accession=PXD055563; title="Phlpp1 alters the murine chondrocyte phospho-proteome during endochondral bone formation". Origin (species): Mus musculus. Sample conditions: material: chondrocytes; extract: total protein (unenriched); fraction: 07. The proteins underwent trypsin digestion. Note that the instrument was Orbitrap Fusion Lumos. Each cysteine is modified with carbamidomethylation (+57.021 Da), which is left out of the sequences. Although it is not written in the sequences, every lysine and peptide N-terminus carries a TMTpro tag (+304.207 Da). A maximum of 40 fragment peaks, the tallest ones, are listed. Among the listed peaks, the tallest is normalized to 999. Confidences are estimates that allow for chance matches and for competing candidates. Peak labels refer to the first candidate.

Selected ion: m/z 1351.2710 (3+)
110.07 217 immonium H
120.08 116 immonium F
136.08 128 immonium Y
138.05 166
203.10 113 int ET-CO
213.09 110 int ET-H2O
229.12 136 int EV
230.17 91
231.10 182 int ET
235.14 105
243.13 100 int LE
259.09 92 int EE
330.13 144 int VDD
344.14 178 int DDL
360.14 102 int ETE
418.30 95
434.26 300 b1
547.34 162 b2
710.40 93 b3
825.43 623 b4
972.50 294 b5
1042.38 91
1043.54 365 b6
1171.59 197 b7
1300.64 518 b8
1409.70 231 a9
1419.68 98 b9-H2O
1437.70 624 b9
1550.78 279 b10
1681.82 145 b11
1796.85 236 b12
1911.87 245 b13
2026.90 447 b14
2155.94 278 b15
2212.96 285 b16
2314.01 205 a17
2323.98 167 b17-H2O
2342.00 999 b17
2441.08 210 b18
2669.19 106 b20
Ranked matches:
* ELYDFAQEHLMDDDEGEVVEYVDDLLETEESA	confident
Modifications: only the fixed ones | Elemental formula: C169[13C]7H260N36[15N]2O69S | Monoisotopic mass: 4050.7901 Da | Mass error: +0.3 ppm | Bond coverage: 19 of 31 | From protein: Cartilage-associated protein (Crtap, Q9CYD3) | Position in protein: 369-400 | Measured neutral mass: 4050.791 Da